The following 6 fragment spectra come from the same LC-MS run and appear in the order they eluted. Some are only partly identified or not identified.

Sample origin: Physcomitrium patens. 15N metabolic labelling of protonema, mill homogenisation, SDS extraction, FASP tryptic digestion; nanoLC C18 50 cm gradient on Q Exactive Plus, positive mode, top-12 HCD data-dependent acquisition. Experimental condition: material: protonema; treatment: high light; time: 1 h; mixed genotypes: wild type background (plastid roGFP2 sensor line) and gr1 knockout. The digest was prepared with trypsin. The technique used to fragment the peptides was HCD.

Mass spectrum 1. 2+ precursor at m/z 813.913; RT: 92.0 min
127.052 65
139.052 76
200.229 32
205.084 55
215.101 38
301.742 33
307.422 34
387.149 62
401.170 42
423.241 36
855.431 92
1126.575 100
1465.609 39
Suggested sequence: VDGDIGTIGISDHAQK via the M+1 peak
Estimated probability: 0.90
What each peak is: y8 at 855.431, y11 at 1126.575, b2 at 215.101, b4 at 387.149, DGDI internal at 401.170

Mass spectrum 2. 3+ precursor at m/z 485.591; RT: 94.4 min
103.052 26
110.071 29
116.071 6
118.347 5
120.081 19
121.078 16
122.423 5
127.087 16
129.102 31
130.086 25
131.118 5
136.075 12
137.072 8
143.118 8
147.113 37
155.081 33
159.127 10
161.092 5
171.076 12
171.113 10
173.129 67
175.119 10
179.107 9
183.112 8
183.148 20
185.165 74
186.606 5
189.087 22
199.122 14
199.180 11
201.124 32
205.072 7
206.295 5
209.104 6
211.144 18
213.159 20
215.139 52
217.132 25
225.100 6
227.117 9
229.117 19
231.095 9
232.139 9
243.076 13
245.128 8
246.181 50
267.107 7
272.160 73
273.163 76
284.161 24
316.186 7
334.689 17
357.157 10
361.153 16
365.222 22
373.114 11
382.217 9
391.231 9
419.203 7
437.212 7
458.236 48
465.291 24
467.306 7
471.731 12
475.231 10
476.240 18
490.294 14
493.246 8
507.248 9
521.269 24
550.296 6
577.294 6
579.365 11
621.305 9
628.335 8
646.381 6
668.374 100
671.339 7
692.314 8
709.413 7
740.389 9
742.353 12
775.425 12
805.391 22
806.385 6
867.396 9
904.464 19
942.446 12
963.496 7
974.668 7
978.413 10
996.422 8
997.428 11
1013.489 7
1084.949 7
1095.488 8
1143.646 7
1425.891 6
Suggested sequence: IVEVAHLDDTDVK via the M+1 peak
Estimated probability: 0.99
What each peak is: y1 at 147.113, y2 at 246.181, y6 at 692.314, y7 at 805.391, y8 at 942.446, y8++ at 471.731, y9 at 1013.489, y9++ at 507.248, y11++ at 621.305, b2 at 213.159, y1-H2O at 129.102, y1-NH3 at 130.086, b6-H2O++ at 316.186, a2 at 185.165, imm. H at 110.071

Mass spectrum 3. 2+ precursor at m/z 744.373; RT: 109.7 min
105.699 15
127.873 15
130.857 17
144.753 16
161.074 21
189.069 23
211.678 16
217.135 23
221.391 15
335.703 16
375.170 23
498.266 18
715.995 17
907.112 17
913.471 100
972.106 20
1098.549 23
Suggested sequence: GMLSGGAPLSPDTQR via the M+1 peak
Estimated probability: 0.60
What each peak is: y8 at 913.471, y11 at 1098.549, b2 at 189.069, a2 at 161.074

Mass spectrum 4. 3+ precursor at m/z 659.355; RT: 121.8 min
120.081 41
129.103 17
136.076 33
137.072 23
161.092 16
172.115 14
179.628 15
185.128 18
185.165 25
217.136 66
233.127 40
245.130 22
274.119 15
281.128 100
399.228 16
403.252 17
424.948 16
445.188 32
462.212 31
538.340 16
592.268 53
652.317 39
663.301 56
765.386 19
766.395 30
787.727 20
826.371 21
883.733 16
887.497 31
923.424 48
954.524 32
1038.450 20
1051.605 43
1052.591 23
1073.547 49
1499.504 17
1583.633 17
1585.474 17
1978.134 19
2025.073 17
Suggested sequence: KPAVINVTIDPYAGSESGR via the M+2 peak
Estimated probability: 0.90
What each peak is: y6 at 592.268, y7 at 663.301, y8 at 826.371, y9 at 923.424, y9++ at 462.212, y10 at 1038.450, b10 at 1051.605, b8-H2O++ at 403.252, imm. Y at 136.076

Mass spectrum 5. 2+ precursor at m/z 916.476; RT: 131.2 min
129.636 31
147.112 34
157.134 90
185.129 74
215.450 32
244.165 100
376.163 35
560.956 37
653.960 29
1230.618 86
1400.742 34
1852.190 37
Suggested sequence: AIETSVSENAETEILPK via the M+1 peak
Estimated probability: 0.90
What each peak is: y1 at 147.112, y2 at 244.165, y11 at 1230.618, b2 at 185.129, a2 at 157.134

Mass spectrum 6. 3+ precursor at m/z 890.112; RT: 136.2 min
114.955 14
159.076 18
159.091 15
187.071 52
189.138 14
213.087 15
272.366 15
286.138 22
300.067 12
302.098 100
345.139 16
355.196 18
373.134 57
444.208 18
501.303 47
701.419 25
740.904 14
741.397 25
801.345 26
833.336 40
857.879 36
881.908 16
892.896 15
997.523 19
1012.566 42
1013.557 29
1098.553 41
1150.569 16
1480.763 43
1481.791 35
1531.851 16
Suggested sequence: ADDAVSDANTNLPNGSLPDVSLPEKK via the M+1 peak
Estimated probability: 0.90
What each peak is: y4 at 501.303, y6 at 701.419, y9 at 1012.566, y14++ at 740.904, y19++ at 997.523, y21++ at 1098.553, b2 at 187.071, b3 at 302.098, b4 at 373.134, a2 at 159.076, a4 at 345.139, PD internal at 213.087, DAV internal at 286.138, PEK internal at 355.196